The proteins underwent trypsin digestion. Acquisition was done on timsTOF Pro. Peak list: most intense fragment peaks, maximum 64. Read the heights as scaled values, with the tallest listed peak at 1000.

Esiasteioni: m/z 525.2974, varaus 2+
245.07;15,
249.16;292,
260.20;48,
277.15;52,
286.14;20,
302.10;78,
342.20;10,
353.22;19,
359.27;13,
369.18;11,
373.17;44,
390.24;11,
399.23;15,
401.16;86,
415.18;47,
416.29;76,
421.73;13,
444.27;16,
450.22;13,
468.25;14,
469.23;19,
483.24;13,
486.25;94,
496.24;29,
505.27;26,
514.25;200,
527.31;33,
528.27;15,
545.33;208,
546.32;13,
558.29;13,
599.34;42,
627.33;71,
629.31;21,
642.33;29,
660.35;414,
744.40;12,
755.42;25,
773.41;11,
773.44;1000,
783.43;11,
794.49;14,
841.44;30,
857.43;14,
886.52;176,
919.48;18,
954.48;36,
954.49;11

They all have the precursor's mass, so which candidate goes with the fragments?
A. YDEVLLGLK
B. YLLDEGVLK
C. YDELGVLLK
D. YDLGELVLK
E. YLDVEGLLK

Candidate B. Matched b and y ions per candidate: 2 for A, 10 for B, 2 for C, 3 for D and 4 for E.

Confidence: confident, 99%
Labelled peaks: y_2 (260.20) | y_3 (359.27) | y_4 (416.29) | y_5 (545.33) | y_6 (660.35) | y_7 (773.44) | y_8 (886.52) | b_2 (277.15) | b_3 (390.24) | b_4 (505.27) | y_5-H2O (527.31) | y_6-H2O (642.33) | y_7-H2O (755.42) | a_2 (249.16) | DEG internal (302.10) | LLD internal (342.20) | DEGV internal (401.16) | LDEG internal (415.18)